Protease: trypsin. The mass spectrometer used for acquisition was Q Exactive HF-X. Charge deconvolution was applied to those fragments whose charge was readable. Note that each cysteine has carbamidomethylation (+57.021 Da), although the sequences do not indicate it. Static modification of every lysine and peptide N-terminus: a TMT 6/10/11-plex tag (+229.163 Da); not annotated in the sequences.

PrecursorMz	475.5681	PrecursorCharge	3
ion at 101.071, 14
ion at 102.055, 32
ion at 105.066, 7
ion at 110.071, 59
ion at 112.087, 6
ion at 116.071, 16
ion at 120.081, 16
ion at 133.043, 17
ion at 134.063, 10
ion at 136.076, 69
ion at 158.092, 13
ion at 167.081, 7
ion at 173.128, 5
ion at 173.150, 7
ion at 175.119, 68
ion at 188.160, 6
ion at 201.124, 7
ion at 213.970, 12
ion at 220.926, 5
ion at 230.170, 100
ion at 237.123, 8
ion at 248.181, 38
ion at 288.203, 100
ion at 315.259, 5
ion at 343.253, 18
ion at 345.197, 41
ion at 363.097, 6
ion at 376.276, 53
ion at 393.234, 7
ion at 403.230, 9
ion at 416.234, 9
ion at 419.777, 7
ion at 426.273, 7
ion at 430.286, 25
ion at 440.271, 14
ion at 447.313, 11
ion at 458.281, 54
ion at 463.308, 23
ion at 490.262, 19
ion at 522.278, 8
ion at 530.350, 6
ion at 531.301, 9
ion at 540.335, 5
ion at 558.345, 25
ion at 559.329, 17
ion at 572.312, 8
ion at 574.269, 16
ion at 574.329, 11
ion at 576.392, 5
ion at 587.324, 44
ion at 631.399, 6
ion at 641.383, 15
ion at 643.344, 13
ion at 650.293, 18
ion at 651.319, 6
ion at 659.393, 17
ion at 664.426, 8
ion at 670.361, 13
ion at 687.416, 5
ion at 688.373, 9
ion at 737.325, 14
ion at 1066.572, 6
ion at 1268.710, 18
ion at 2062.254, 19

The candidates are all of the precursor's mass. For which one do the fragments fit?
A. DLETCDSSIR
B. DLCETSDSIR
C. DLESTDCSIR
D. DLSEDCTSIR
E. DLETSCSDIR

E, i.e. DLETSCSDIR. Matched b and y ions per candidate: 7 for A, 5 for B, 6 for C, 4 for D and 10 for E.

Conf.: secure, 99%
Fragment annotation: 102.06 is imm. E, 112.09 is imm. R-17, 133.04 is imm. C(cam), 158.09 is y1-17, 175.12 is y1, 230.17 is intact tag, 237.12 is y4-17(2+), 288.20 is y2, 345.20 is b1, 363.10 is CSD internal, 403.23 is y3, 430.29 is a2, 440.27 is b2-18, 458.28 is b2, 490.26 is y4, 559.33 is a3, 587.32 is b3, 650.29 is y5, 670.36 is b4-18, 688.37 is b4, 737.33 is y6